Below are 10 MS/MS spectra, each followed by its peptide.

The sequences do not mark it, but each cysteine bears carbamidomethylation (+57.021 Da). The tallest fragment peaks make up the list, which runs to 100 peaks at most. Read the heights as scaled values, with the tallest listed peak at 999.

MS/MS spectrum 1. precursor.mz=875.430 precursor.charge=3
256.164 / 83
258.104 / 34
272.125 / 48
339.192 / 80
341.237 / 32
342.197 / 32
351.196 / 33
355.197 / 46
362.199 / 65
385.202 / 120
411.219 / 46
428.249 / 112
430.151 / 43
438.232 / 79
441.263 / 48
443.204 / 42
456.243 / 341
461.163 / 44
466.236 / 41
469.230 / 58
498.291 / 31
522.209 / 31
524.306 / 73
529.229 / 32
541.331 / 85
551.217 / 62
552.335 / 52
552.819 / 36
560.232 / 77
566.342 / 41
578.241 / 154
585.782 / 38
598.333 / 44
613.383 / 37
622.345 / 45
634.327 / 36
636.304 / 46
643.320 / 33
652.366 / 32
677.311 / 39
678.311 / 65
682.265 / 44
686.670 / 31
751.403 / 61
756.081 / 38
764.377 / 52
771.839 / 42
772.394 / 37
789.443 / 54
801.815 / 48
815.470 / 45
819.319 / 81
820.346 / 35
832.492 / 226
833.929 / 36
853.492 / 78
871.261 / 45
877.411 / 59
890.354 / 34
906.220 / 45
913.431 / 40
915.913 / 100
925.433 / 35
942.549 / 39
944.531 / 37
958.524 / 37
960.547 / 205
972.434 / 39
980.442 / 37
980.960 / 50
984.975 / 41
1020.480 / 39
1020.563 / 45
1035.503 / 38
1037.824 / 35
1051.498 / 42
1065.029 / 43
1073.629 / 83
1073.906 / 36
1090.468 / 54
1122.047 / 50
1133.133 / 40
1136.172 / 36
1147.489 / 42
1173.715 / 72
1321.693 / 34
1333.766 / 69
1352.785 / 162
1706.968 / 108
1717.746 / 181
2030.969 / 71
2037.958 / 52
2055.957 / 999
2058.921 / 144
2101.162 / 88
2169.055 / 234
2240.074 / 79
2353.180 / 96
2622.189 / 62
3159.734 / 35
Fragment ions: 256.16 AAL internal | 272.13 b3 | 385.20 b4 | 428.25 a5 | 438.23 b5-18 | 456.24 b5 | 551.22 y4 | 682.27 y5 | 819.32 y6 | 890.35 y7 | 915.91 y16^2+ | 1090.47 y9 | 1147.49 y10 | 1717.75 y15 | 2037.96 y18-18 | 2055.96 y18 | 2169.06 y19 | 2240.07 y20 | 2353.18 y21
Leading candidate: EAALALPQLEEALQGSLAHMESCR (confidence 99%)
Formula: C110H182N32O38S2
Share of listed intensity explained: 39%
Backbone bonds with an ion: 12 of 23
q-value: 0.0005

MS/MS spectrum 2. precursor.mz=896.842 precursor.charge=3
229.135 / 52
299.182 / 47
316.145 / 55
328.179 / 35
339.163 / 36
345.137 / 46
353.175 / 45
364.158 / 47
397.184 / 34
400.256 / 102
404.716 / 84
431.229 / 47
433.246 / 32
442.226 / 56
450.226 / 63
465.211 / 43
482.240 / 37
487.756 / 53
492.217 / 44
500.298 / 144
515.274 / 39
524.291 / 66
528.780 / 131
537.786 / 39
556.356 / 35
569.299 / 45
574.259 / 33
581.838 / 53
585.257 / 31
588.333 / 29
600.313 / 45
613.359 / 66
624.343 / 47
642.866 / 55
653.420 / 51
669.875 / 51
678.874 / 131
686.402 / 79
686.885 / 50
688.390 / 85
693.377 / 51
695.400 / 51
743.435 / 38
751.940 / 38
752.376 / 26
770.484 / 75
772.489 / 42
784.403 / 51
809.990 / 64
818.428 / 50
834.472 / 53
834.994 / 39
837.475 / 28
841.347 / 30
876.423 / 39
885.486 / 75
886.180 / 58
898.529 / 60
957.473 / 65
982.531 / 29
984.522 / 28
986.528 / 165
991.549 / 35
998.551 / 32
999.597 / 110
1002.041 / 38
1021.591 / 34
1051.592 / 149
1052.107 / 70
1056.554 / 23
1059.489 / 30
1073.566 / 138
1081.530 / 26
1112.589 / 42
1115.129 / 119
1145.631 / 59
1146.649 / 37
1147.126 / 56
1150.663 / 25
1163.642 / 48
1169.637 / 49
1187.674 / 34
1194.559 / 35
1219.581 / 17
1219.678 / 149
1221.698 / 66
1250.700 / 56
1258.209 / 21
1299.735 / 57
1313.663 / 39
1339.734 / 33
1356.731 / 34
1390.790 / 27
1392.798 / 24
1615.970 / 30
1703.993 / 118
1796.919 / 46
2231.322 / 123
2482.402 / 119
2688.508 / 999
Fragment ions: 400.26 y4 | 442.23 b5-18 | 500.30 y9^2+ | 528.78 b11-17^2+ | 556.36 y5 | 581.84 y10^2+ | 588.33 b6 | 669.88 b14-18^2+ | 678.87 b14^2+ | 686.40 y13-18^2+ | 686.89 y13-17^2+ | 695.40 y13^2+ | 743.44 y14-17^2+ | 751.94 y14^2+ | 770.48 y7 | 986.53 b10 | 999.60 y9 | 1002.04 b20-17^2+ | 1073.57 b11 | 1115.13 y21^2+ | 1145.63 y10-17 | 1150.66 y22^2+ | 1169.64 b12-17 | 1219.68 y11 | 1250.70 y24^2+ | 1299.74 b13 | 1339.73 b14-17 | 1356.73 b14 | 1615.97 y15 | 2482.40 y24-18 | 2688.51 precursor
Leading candidate: TSLSAKVNNASLIGLGYTQTLRPGVK (confidence 99%)
Formula: C118H202N34O37
Share of listed intensity explained: 49%
Backbone bonds with an ion: 15 of 25
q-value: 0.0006

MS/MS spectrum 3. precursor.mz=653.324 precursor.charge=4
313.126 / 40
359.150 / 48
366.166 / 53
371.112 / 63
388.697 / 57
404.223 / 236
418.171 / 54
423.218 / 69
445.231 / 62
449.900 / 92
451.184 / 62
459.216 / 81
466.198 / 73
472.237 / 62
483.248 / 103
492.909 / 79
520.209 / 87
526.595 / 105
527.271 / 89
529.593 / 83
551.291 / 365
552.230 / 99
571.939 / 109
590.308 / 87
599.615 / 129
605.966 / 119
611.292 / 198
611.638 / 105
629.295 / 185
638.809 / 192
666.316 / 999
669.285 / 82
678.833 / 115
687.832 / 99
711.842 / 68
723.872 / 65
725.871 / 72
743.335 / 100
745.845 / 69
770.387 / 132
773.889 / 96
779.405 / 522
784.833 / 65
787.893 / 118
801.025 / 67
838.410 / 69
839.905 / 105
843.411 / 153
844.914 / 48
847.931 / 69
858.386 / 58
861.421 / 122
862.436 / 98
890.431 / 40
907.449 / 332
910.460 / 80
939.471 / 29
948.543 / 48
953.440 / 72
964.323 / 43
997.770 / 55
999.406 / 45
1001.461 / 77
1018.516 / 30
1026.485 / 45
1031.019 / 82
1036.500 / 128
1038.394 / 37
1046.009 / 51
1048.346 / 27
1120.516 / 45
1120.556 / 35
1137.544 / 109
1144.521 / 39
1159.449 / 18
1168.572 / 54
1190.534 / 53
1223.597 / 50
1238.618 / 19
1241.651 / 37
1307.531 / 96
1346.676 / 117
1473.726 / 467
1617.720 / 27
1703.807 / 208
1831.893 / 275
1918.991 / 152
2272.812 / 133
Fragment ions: 404.22 y4 | 445.23 y8-18^2+ | 472.24 KEDV internal | 551.29 y5 | 611.29 b16^3+ | 629.30 b11-18^2+ | 666.32 y6 | 678.83 b12-18^2+ | 687.83 b12^2+ | 725.87 y13^2+ | 779.41 y7 | 787.89 b14^2+ | 843.41 b15-18^2+ | 890.43 y8-17 | 907.45 y8 | 1036.50 y9 | 1120.52 y10-17 | 1137.54 y10 | 1473.73 b13 | 1703.81 b15 | 1831.89 b16
Leading candidate: HLDGIEHTKEDVVTEQIDFSAAR (confidence 90%)
Formula: C112H176N32O40
Share of listed intensity explained: 49%
Backbone bonds with an ion: 9 of 22
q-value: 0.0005

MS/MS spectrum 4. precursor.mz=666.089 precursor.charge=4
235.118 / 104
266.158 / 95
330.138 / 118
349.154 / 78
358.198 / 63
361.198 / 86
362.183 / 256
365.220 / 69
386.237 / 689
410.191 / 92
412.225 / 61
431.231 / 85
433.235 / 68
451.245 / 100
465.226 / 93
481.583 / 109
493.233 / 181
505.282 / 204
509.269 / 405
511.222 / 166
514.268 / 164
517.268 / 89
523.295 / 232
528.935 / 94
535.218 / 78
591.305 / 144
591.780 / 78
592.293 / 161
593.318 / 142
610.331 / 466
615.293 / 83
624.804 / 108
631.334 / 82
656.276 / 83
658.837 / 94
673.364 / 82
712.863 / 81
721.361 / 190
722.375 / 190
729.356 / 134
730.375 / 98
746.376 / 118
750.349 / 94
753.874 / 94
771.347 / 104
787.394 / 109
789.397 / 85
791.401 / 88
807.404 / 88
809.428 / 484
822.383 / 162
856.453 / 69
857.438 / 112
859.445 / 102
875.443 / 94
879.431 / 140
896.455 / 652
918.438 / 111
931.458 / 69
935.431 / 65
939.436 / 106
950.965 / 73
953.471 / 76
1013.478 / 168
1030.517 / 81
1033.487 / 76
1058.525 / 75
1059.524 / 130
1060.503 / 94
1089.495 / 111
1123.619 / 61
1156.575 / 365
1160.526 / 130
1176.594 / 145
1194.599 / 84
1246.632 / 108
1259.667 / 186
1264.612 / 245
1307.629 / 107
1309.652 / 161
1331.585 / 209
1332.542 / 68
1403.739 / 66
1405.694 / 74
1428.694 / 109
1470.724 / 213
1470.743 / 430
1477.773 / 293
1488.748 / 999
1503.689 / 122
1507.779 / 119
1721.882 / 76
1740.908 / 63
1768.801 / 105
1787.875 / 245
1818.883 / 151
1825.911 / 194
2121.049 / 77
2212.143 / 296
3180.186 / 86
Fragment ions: 235.12 HP internal | 361.20 b3-18 | 362.18 b3-17 | 386.24 y4 | 431.23 PGLY internal | 523.30 y5 | 591.31 b5-18 | 592.29 b5-17 | 610.33 y6 | 721.36 y7-17 | 729.36 b6-17 | 746.38 b6 | 807.40 y22^3+ | 809.43 y8 | 857.44 b7-17 | 879.43 y9-17 | 896.46 y9 | 953.47 b17-18^2+ | 1059.52 y10 | 1123.62 b10-18 | 1156.58 y11 | 1488.75 b13-17 | 1503.69 y14-17 | 1787.88 y17 | 2121.05 b19-18
Leading candidate: QIHMVHKPGLYNSPYSAQSHPAAK (confidence 90%)
Formula: C119H181N35O33S
Share of listed intensity explained: 40%
Backbone bonds with an ion: 10 of 23
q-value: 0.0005

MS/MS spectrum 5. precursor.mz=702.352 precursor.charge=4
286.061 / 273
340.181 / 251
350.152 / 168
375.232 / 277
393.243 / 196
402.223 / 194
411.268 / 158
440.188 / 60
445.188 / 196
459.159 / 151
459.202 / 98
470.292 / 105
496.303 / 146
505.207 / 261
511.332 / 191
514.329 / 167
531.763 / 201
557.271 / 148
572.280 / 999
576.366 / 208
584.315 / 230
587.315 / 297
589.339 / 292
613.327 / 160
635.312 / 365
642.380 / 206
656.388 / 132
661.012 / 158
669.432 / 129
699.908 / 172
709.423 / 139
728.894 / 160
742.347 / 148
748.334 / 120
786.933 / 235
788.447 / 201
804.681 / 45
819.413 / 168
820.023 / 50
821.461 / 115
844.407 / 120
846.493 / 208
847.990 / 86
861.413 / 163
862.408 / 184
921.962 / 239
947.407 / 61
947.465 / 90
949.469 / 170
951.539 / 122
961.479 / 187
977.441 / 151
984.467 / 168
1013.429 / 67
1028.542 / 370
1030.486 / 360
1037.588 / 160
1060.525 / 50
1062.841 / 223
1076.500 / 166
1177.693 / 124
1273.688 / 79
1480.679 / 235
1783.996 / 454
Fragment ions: 375.23 y3 | 459.20 b4 | 572.28 b5 | 635.31 y5 | 921.96 y16-17^2+ | 947.47 b8 | 1076.50 b9
Leading candidate: THYGLLFDEFQGLSHLEALEMLSR (confidence 90%)
Formula: C127H192N32O38S
Share of listed intensity explained: 18%
Backbone bonds with an ion: 6 of 23
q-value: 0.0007

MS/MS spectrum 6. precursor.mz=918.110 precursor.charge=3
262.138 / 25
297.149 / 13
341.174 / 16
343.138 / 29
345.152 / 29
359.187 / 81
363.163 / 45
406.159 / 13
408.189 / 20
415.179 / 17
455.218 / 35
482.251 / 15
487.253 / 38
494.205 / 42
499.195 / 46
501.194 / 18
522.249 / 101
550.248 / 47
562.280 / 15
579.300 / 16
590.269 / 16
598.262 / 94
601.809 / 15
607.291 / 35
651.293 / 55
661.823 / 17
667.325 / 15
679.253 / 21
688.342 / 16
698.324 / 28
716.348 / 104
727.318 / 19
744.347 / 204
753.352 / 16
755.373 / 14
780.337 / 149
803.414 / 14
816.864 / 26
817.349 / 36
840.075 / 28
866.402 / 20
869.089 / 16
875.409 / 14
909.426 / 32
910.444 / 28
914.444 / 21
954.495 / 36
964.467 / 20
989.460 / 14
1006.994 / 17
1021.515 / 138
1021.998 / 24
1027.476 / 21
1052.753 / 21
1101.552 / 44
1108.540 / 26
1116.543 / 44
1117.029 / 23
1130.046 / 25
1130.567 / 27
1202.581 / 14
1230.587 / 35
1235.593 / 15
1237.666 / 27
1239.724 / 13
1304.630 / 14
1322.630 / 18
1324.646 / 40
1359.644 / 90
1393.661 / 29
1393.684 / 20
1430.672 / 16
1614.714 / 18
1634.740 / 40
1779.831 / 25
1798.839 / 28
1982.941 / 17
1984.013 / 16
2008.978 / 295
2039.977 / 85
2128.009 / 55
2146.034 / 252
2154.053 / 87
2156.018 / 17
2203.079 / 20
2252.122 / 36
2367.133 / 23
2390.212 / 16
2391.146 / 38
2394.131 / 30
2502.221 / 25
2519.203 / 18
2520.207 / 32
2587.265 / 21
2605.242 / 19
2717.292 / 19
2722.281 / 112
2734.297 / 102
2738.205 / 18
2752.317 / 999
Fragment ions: 262.14 y2 | 345.15 b3-18 | 359.19 y3 | 363.16 b3 | 406.16 FEE internal | 487.25 PIFE internal | 494.21 b4 | 522.25 y4 | 550.25 KEEY internal | 590.27 b5-17 | 607.29 b5 | 651.29 y5 | 661.82 y11^2+ | 688.34 y12-18^2+ | 716.35 a6 | 727.32 b6-17 | 744.35 b6 | 753.35 y13-17^2+ | 780.34 y6 | 816.86 b14^2+ | 840.08 y21^3+ | 866.40 b15^2+ | 869.09 y22^3+ | 914.44 b16-17^2+ | 954.50 b8 | 1021.52 y8 | 1101.55 b9 | 1130.05 y19^2+ | 1230.59 b10 | 1235.59 y10 | 1304.63 y11-18 | 1322.63 y11 | 1359.64 b11 | 1393.68 y12 | 1430.67 b12 | 1614.71 b14-18 | 1634.74 y14-17 | 1798.84 y15 | 2008.98 y17 | 2128.01 y18-18 | 2146.03 y18 | 2394.13 b20 | 2587.27 y22-18 | 2605.24 y22 | 2752.32 precursor
Leading candidate: FSQMLHPIFEEASDVIKEEYPDK (confidence 99%)
Formula: C125H186N28O40S
Share of listed intensity explained: 68%
Backbone bonds with an ion: 19 of 22
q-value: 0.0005

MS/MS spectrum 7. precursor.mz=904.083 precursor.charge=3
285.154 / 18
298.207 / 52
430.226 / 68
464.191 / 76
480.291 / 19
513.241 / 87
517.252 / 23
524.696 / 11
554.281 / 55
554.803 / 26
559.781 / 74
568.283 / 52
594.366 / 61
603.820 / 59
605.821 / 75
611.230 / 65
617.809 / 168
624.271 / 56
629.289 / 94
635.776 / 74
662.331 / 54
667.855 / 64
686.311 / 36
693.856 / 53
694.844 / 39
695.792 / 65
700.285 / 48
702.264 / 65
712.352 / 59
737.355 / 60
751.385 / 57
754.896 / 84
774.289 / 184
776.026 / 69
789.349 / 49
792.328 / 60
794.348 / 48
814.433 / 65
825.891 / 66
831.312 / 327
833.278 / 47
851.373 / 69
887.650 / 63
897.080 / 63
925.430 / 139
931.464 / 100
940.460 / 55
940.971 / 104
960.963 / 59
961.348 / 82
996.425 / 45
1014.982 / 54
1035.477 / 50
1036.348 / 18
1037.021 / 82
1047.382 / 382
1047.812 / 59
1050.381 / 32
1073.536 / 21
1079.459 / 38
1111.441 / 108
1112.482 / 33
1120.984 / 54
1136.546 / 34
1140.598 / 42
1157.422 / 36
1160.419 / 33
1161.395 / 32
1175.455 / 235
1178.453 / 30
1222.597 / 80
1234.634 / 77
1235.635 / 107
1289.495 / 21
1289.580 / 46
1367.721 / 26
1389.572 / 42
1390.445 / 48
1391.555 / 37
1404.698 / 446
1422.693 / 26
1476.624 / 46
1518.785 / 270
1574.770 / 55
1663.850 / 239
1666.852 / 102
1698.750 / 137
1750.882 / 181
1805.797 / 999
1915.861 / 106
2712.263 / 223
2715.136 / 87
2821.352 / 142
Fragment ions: 430.23 STLQ internal | 464.19 y3 | 559.78 b11-17^2+ | 568.28 b11^2+ | 611.23 y4 | 617.81 b12^2+ | 635.78 y10-18^2+ | 774.29 y5 | 831.31 y6 | 925.43 b9 | 931.46 b18-18^2+ | 940.46 b18^2+ | 1047.38 y8 | 1111.44 y9-64 | 1157.42 y9-18 | 1175.46 y9 | 1234.63 b12 | 1235.64 b12 iso1 | 1389.57 y11 | 1404.70 b14-18 | 1422.69 b14 | 1476.62 y12 | 1518.79 b15-17 | 1663.85 b16 | 1750.88 b17
Leading candidate: SPAEDKPEAPLVSTLQSEGYM(+15.99)CER (confidence 99%)
Formula: C113H180N30O43S2
Share of listed intensity explained: 42%
Backbone bonds with an ion: 12 of 23
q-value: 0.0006

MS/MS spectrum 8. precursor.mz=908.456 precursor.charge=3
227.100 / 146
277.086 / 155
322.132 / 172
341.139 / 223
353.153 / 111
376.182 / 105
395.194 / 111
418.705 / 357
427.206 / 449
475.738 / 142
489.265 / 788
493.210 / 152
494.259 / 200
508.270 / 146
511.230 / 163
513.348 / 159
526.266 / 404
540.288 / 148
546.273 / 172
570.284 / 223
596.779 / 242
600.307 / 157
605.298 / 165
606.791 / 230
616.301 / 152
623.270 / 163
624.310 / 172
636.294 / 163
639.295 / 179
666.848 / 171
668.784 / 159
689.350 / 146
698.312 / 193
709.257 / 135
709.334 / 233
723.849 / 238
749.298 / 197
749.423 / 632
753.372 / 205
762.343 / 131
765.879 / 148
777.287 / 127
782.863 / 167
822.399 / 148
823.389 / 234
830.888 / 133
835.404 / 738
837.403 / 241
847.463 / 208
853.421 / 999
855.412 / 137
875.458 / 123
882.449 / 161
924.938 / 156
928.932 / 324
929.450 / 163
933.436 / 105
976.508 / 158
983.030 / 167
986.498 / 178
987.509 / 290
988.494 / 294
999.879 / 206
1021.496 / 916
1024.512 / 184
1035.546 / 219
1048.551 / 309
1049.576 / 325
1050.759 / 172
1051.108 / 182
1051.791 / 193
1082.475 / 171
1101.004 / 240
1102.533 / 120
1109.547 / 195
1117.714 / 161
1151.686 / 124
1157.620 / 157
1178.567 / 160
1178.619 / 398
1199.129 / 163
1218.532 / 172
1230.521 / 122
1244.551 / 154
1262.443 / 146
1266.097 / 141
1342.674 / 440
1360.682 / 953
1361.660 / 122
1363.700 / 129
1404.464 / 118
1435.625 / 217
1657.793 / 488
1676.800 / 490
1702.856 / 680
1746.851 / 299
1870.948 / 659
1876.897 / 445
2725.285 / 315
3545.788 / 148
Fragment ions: 353.15 b3 | 376.18 y3 | 395.19 PAPE internal | 418.71 b8-17^2+ | 427.21 b8^2+ | 475.74 b9^2+ | 489.27 y4 | 493.21 b5-18 | 511.23 b5 | 526.27 PELW internal | 624.31 b12^2+ | 639.30 b6 | 749.42 y6 | 835.40 b8-18 | 853.42 b8 | 929.45 b17-18^2+ | 933.44 b9-17 | 986.50 y17^2+ | 1021.50 b10 | 1048.55 y9 | 1109.55 b20-17^2+ | 1342.67 b13-18 | 1360.68 b13 | 1363.70 y11 | 1657.79 b15-18 | 1702.86 y14 | 1746.85 b16 | 1870.95 y16
Leading candidate: QHSSAQLTPAPELWEAEVFIIDNK (confidence 99%)
Formula: C123H187N31O39
Share of listed intensity explained: 44%
Backbone bonds with an ion: 14 of 23
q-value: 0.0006

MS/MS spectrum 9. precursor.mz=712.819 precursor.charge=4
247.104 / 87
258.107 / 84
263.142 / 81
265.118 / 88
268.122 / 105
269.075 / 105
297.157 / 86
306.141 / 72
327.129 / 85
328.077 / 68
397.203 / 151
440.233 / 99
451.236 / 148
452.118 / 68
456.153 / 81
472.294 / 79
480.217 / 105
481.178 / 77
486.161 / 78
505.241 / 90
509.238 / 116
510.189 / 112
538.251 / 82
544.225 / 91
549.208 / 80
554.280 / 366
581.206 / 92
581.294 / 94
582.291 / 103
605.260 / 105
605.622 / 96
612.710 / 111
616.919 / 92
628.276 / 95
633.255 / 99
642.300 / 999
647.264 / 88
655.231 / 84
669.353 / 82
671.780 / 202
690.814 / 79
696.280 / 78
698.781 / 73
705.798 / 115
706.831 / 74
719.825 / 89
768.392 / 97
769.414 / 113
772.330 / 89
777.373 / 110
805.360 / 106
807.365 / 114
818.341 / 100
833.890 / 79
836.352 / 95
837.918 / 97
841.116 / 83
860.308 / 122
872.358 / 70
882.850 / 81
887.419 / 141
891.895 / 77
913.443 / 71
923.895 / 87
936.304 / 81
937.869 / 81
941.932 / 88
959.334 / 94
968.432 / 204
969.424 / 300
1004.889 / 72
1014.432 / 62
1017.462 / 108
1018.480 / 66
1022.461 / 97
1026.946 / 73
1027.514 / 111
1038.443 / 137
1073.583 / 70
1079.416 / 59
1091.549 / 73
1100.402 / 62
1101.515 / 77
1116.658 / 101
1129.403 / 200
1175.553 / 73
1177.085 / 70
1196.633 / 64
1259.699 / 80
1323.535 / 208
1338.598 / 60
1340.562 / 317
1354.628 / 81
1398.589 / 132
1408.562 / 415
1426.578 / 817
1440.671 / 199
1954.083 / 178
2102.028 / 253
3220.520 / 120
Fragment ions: 440.23 y3 | 480.22 y11^3+ | 554.28 y4 | 642.30 b6 | 705.80 b12^2+ | 719.83 y11^2+ | 805.36 b7 | 887.42 y6 | 968.43 b8 | 1022.46 y16^2+
Leading candidate: HGQGVYYYVNNDTYTGEWFNHQR (confidence 90%)
Formula: C129H170N36O39
Share of listed intensity explained: 19%
Backbone bonds with an ion: 7 of 22
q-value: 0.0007

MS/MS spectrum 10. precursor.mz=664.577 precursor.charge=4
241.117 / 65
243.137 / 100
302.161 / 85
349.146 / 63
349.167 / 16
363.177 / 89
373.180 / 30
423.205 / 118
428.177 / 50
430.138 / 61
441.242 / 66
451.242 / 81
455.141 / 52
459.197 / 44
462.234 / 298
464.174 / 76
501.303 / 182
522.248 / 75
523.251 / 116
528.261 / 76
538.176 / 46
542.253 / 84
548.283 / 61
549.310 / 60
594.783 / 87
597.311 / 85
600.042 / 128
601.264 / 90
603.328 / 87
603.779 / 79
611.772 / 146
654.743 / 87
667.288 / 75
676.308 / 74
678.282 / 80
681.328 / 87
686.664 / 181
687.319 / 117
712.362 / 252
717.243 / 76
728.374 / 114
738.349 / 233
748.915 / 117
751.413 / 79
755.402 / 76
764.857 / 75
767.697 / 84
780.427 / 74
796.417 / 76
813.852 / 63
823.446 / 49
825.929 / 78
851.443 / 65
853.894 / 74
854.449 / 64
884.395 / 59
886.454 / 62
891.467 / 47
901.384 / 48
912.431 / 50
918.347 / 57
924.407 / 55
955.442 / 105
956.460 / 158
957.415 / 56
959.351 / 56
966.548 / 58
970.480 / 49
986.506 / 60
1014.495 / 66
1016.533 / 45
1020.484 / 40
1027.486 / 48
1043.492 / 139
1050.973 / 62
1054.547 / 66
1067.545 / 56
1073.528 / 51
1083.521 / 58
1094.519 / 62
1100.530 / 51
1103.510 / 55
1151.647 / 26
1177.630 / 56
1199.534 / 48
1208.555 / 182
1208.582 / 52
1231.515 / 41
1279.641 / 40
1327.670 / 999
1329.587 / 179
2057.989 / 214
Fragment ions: 243.14 b2 | 501.30 y5 | 522.25 y10^2+ | 594.78 y11-18^2+ | 603.78 y11^2+ | 796.42 y8 | 853.89 y16^2+ | 956.46 y9 | 1020.48 y19-17^2+ | 1043.49 y10 | 1279.64 b11
Leading candidate: LELQDPRPSNEGLYSCSAHSPLGK (confidence 90%)
Formula: C113H179N33O39S
Share of listed intensity explained: 12%
Backbone bonds with an ion: 8 of 23
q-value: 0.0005

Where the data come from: Sample source (organism): Mus musculus. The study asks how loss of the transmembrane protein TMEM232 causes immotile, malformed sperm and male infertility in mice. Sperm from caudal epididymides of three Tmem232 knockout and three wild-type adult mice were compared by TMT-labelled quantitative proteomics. Digestion enzyme: trypsin. Measurements were performed with timsTOF Pro as the instrument. The software merged each recognised isotope cluster into one peak at charge 1.